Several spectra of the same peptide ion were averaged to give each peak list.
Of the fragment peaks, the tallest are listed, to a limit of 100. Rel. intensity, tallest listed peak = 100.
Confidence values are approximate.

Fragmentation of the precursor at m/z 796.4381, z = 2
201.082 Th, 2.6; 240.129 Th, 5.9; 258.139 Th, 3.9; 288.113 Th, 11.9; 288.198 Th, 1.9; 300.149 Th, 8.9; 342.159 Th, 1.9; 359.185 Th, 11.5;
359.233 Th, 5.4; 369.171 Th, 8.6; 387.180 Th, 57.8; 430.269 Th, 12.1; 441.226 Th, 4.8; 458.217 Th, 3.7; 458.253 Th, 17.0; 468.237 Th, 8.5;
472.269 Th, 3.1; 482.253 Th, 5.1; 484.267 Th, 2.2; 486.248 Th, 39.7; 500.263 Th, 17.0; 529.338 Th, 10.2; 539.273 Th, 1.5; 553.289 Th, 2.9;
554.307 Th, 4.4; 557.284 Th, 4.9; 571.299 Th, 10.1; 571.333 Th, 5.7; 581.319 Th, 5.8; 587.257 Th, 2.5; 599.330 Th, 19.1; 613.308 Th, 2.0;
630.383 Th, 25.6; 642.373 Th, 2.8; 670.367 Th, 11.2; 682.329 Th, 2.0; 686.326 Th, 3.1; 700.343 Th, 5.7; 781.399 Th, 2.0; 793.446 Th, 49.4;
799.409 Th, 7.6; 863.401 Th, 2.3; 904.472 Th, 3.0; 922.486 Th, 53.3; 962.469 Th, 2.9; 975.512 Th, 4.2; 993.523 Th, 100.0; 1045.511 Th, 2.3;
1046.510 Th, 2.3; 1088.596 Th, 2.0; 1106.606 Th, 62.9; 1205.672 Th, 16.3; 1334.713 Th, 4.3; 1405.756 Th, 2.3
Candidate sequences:
1) VSAEVIAEYTVAALR | 0.99
Modified residues: none
Monoisotopic mass: 1590.8617 Da
Backbone bonds with an ion: 12 of 14
Order not shown by the fragments: V1-S2, L14-R15
Fragment annotation: 201.082 int. AE, 240.129 b3-H2O, 258.139 b3, 288.113 int. SAE, 288.198 y2, 300.149 int. AEV, 359.185 a4, 359.233 y3, 369.171 b4-H2O, 387.180 b4, 430.269 y4, 458.253 a5, 468.237 b5-H2O, 486.248 b5, 529.338 y5, 571.333 a6, 581.319 b6-H2O, 599.330 b6, 630.383 y6, 642.373 a7, 670.367 b7, 781.399 b8-H2O, 793.446 y7, 799.409 b8, 904.472 y8-H2O, 922.486 y8, 962.469 b9, 975.512 y9-H2O, 993.523 y9, 1045.511 b10-H2O, 1046.510 b10-H2O M+1, 1088.596 y10-H2O, 1106.606 y10, 1205.672 y11, 1334.713 y12, 1405.756 y13

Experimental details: In terms of species, the sample is from Zea mays. The data were collected using CID fragmentation.